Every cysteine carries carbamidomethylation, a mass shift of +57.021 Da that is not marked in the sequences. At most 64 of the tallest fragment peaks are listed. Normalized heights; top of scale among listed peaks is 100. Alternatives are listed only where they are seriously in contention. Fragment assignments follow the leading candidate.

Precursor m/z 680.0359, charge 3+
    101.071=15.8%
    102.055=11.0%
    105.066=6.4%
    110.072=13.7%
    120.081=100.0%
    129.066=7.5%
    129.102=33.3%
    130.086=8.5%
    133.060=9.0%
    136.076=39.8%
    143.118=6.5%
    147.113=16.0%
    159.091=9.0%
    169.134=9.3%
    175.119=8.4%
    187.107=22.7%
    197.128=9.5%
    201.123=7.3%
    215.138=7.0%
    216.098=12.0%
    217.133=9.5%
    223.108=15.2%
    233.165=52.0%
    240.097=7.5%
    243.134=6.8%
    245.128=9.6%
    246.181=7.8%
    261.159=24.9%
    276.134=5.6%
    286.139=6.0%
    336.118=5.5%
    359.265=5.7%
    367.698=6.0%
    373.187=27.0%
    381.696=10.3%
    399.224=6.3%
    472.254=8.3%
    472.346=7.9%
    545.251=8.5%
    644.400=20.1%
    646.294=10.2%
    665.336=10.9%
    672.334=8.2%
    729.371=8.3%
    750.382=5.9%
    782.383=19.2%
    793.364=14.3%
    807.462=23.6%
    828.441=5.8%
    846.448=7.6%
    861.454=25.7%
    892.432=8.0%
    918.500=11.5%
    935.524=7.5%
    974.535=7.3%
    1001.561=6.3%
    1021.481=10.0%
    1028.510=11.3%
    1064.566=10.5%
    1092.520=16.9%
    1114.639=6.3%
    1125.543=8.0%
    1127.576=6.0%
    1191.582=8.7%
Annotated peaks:
  147.113 y1 +K
  246.181 y2 +V
  359.265 y3 +L
  472.346 y4 +I
  644.400 y6 +GD
  807.462 y7 +Y
  935.524 y8 +Q
  1064.566 y9 +E
  665.336 b5
  381.696 b6++ +P
  861.454 b7 +V
  974.535 b8 +I
  129.102 y1-H2O
  130.086 y1-NH3
  918.500 y8-NH3
  373.187 b6-NH3++
  286.139 int. GDI
  336.118 int. YGD
  399.224 int. GDIL
  101.071 imm. Q
  102.055 imm. E
  120.081 imm. F
  136.076 imm. Y
Sequences that fit:
* LKEM[Oxidation]FPVIEQYGDILVK, 99%
Elemental formula: C95H152N20O27S; Monoisotopic mass: 2037.0857 Da; Precursor error: +0.1 ppm; Intensity explained: 49%; Cleavages seen: 11 of 16
Probable co-eluting peptide: FLSQPFQVAEVFTGHM[Oxidation]GK (3+, m/z 680.34): b2 261.159, y5 545.251, y6 646.294, y7 793.364, y8 892.432, y9 1021.481, y10 1092.520, y11 1191.582

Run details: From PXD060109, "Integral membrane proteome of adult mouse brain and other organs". The sample comes from Mus musculus. Sample conditions: genotype: wild type; material: intestine; extract: integral membrane fraction (carbonate-extracted); time: adult. The proteins had been digested by trypsin.